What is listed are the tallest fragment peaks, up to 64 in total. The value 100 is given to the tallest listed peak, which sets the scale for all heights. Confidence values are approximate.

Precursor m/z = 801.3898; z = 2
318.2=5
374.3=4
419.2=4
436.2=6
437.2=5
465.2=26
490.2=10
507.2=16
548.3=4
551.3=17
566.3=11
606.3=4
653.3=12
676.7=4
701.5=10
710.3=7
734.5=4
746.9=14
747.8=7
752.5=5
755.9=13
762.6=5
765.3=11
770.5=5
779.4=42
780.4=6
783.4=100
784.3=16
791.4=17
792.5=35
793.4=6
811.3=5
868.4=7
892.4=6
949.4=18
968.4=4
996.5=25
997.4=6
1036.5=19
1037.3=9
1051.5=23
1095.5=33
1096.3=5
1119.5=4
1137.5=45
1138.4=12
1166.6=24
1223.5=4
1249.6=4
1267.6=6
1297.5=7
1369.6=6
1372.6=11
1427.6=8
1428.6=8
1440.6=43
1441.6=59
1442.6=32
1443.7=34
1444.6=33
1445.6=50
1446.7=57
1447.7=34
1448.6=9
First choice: [+304.2071]-C[+57.0215]TSGTGQVATC[+57.0215]R 99%
Modified residues: a TMTpro tag on the N-terminus, carbamidomethylation on C1 and carbamidomethylation on C11 | Precursor error: +1.8 ppm | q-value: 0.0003
Peak annotations:
318.2=5 (y2-NH3)
374.3=4 (n/a)
419.2=4 (y3-NH3)
436.2=6 (y3)
437.2=5 (n/a)
465.2=26 (b1)
490.2=10 (y4-NH3)
507.2=16 (y4)
548.3=4 (b2-H2O)
551.3=17 (n/a)
566.3=11 (b2)
606.3=4 (y5)
653.3=12 (b3)
676.7=4 (n/a)
701.5=10 (n/a)
710.3=7 (b4)
734.5=4 (y6)
746.9=14 (n/a)
747.8=7 (n/a)
752.5=5 (n/a)
755.9=13 (n/a)
762.6=5 (n/a)
765.3=11 (n/a)
770.5=5 (n/a)
779.4=42 (n/a)
780.4=6 (n/a)
783.4=100 (a5)
784.3=16 (n/a)
791.4=17 (y7)
792.5=35 (p-H2O 2+)
793.4=6 (n/a)
811.3=5 (b5)
868.4=7 (b6)
892.4=6 (y8)
949.4=18 (y9)
968.4=4 (a7)
996.5=25 (b7)
997.4=6 (b7 isotope)
1036.5=19 (y10)
1037.3=9 (y10 isotope)
1051.5=23 (n/a)
1095.5=33 (b8)
1096.3=5 (b8 isotope)
1119.5=4 (y11-H2O)
1137.5=45 (y11)
1138.4=12 (y11 isotope)
1166.6=24 (b9)
1223.5=4 (n/a)
1249.6=4 (b10-H2O)
1267.6=6 (b10)
1297.5=7 (n/a)
1369.6=6 (n/a)
1372.6=11 (n/a)
1427.6=8 (b11)
1428.6=8 (b11 isotope)
1440.6=43 (n/a)
1441.6=59 (n/a)
1442.6=32 (n/a)
1443.7=34 (n/a)
1444.6=33 (n/a)
1445.6=50 (n/a)
1446.7=57 (n/a)
1447.7=34 (n/a)
1448.6=9 (n/a)

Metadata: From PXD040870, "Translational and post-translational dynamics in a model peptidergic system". The origin of the sample is Rattus norvegicus. Sample conditions: strain: Sprague Dawley; material: supraoptic nucleus (neuronal cell bodies); group: treatments mixed within TMT plex: control and 48 h water deprivation; fraction: 12. Digestion: trypsin. Mass spectrometer Orbitrap Fusion Lumos, fragmentation CID. MS2 resolution: low (0.5 m/z tolerance).